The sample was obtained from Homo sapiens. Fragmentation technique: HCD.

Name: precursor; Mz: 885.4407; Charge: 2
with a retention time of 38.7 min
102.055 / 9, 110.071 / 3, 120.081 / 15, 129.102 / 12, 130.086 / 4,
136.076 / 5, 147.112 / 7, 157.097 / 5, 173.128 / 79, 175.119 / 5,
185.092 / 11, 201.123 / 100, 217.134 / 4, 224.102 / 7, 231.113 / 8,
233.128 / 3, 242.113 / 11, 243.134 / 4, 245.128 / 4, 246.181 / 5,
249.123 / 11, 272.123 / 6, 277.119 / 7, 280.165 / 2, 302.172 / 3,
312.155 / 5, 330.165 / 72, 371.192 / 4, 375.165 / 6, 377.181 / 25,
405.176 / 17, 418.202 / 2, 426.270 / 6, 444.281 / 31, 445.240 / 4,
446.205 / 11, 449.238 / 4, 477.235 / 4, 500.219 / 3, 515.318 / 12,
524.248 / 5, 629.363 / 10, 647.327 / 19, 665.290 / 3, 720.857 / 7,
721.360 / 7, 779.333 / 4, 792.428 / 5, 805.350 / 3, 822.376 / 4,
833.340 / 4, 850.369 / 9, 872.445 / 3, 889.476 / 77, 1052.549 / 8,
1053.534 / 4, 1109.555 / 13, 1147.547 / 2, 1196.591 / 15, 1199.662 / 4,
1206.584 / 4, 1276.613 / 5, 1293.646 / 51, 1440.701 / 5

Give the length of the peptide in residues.
It contains 16 residues.

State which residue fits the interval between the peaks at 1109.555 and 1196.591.
Here the gap is 87.036, a match for serine (S) with its residue mass of 87.032.

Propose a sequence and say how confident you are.
SLEFPSGYPYNAPTVK
Assignment confidence: secure
Lower-ranked matches: none

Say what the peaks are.
147.112 [y1 +K] | 246.181 [y2 +V] | 444.281 [y4 +PT] | 515.318 [y5 +A] | 629.363 [y6 +N] | 792.428 [y7 +Y] | 889.476 [y8 +P] | 445.240 [y8^2+] | 1052.549 [y9 +Y] | 1109.555 [y10 +G] | 1196.591 [y11 +S] | 1293.646 [y12 +P] | 647.327 [y12^2+] | 1440.701 [y13 +F] | 720.857 [y13^2+] | 201.123 [b2 +SL] | 330.165 [b3 +E] | 477.235 [b4 +F] | 129.102 [y1-18] | 130.086 [y1-17] | 426.270 [y4-18] | 872.445 [y8-17] | 1276.613 [y12-17] | 312.155 [b3-18] | 173.128 [a2] | 302.172 [a3] | 449.238 [a4] | 157.097 [int. PS-28] | 185.092 [int. PS] | 217.134 [int. FP-28] | 224.102 [int. PSG-18] | 242.113 [int. PSG] | 243.134 [int. LE] | 245.128 [int. FP] | 249.123 [int. EF-28] | 277.119 [int. EF] | 375.165 [int. PYN] | 405.176 [int. PSGY] | 446.205 [int. PYNA] | 665.290 [int. PSGYPY] | 102.055 [imm E] | 120.081 [imm F] | 136.076 [imm Y] | 721.360 [y13^2+ M+1]

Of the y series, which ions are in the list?
y1, y2, y4, y5, y6, y7, y8, y9, y10, y11, y12 and y13.

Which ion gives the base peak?
m/z 201.123 is labelled b2, which refers to the first 2 residues (SL), charge 1+.

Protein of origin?
Ubiquitin-conjugating enzyme E2 C (UBE2C, O00762), residues 82 to 97.